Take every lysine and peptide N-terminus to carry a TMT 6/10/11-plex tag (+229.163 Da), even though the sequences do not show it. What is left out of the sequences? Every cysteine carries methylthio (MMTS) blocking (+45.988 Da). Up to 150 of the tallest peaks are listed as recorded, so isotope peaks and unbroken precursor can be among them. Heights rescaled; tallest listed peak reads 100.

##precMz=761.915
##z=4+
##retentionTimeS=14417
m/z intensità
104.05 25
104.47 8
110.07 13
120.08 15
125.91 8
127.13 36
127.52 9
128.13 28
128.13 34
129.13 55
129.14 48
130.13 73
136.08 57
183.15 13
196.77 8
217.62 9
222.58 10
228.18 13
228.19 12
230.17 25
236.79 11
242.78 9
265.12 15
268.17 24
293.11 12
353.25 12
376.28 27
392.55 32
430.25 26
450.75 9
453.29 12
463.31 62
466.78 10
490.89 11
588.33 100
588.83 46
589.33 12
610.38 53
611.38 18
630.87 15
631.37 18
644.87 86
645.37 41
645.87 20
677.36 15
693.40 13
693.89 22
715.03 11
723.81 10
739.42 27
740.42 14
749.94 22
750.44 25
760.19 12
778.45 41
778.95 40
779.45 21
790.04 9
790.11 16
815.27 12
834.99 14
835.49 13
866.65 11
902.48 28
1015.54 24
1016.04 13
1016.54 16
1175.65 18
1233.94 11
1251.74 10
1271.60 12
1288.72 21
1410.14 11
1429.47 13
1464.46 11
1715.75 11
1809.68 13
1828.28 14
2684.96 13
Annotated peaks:
m/z 376.28: y1 +K
m/z 463.31: y2 +S
m/z 610.38: y3 +F
m/z 739.42: y4 +E
m/z 902.48: y5 +Y
m/z 466.78: b7^2+
m/z 1175.65: b9 +QD
m/z 588.33: b9^2+
m/z 392.55: b9^3+
m/z 1288.72: b10 +L
m/z 644.87: b10^2+
m/z 430.25: b10^3+
m/z 693.40: b11^2+ +P
m/z 749.94: b12^2+ +L
m/z 778.45: b13^2+ +G
m/z 834.99: b14^2+ +L
m/z 1015.54: b17^2+ +MDD
m/z 677.36: b17^3+
m/z 265.12: int YE-CO
m/z 268.17: int PLG
m/z 293.11: int YE
m/z 104.05: imm. M
m/z 110.07: imm. H
m/z 120.08: imm. F
m/z 136.08: imm. Y
m/z 230.17: cleaved tag
m/z 127.13: reporter
m/z 128.13: reporter
m/z 128.13: reporter
m/z 129.13: reporter
m/z 129.14: reporter
m/z 130.13: reporter
m/z 588.83: b9^2+ M+1
m/z 589.33: b9^2+ M+2
m/z 611.38: y3 M+1
m/z 645.37: b10^2+ M+1
m/z 645.87: b10^2+ M+2
m/z 693.89: b11^2+ M+1
m/z 740.42: y4 M+1
m/z 750.44: b12^2+ M+1
m/z 778.95: b13^2+ M+1
m/z 779.45: b13^2+ M+2
m/z 835.49: b14^2+ M+1
m/z 1016.04: b17^2+ M+1
m/z 1016.54: b17^2+ M+2
Sequence: VRPGGVHQDLPLGLMDDIYEFSK
Probability: 99%
Modified residues: only the fixed ones
Intensity explained: 78%
Bonds covered: 13 of 22
Neutral mass: 3043.631 Da
Termini: one end was not made by the enzyme

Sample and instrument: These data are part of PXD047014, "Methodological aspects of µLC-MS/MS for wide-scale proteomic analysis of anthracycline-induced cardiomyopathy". The biological source of the sample is Oryctolagus cuniculus. Sample details: strain: New Zealand White; material: left ventricular myocardium; tmt channels: daunorubicin-treated and saline control, 3 animals each. Enzyme: trypsin. The instrument in this experiment was Q Exactive; ions were fragmented by HCD.